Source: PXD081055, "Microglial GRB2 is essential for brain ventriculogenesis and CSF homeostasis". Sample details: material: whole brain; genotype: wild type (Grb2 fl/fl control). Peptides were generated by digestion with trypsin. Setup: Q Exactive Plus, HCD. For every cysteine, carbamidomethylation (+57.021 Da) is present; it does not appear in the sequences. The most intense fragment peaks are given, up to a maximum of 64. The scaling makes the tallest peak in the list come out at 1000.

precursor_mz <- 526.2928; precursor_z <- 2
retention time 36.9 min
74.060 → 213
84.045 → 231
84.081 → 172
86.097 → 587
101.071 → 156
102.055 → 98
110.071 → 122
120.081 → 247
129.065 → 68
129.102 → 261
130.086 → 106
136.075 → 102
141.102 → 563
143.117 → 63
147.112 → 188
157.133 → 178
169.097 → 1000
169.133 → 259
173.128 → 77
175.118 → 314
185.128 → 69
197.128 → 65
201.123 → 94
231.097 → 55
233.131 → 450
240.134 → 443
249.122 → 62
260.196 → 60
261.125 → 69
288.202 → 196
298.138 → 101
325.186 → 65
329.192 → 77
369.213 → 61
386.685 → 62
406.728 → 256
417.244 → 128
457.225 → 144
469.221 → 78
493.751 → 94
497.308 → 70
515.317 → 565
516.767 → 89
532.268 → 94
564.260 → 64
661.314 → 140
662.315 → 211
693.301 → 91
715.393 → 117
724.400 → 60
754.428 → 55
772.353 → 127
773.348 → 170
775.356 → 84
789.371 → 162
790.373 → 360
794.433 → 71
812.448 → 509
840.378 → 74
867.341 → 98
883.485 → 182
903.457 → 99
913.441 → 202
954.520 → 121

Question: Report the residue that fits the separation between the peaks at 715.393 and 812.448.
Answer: The gap equals 97.055 and corresponds to proline (P), which has a residue mass of 97.053.

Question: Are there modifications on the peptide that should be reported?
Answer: No, there is none to report.

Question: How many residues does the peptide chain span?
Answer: Its length is 11 residues.

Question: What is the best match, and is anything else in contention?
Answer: PAAPAEPGTLK - 0.99

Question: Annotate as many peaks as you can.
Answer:
147.11  y1
260.20  y2
515.32  y5
715.39  y7
812.45  y8
406.73  y8^2+
883.49  y9
954.52  y10
169.10  b2
240.13  b3
129.10  y1-H2O
130.09  y1-NH3
497.31  y5-H2O
794.43  y8-H2O
141.10  a2
298.14  internal PAE
369.21  internal PGTL
74.06  T immonium
84.05  E-H2O immonium
84.08  K-NH3 immonium
86.10  L/I immonium
102.06  E immonium

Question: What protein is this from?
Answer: Protein HID1 (Hid1, Q8R1F6), residues 604 to 614.

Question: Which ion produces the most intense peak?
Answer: Ion b2 is the peak at m/z 169.097: the first 2 residues (PA), charge 1+.

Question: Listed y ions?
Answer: y1, y2, y5, y7, y8, y9 and y10.